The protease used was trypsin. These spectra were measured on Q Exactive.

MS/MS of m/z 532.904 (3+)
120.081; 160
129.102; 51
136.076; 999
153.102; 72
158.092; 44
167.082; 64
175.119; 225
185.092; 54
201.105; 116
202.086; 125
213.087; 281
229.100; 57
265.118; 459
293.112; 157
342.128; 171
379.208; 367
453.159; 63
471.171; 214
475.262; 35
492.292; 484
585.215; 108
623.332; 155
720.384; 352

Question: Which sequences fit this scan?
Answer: YEPDEENPMLGFR
ID confidence: confident, 99%

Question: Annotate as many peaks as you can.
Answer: 120.081 -> F immonium | 136.076 -> Y immonium | 158.092 -> y_1-NH3 | 175.119 -> y_1 | 185.092 -> int. PD-CO | 201.105 -> int. PM-CO | 213.087 -> int. PD | 229.100 -> int. PM | 265.118 -> a_2 | 293.112 -> b_2 | 342.128 -> int. EPD | 379.208 -> y_3 | 471.171 -> int. EPDE | 475.262 -> y_4-NH3 | 492.292 -> y_4 | 585.215 -> int. PDEEN | 623.332 -> y_5 | 720.384 -> y_6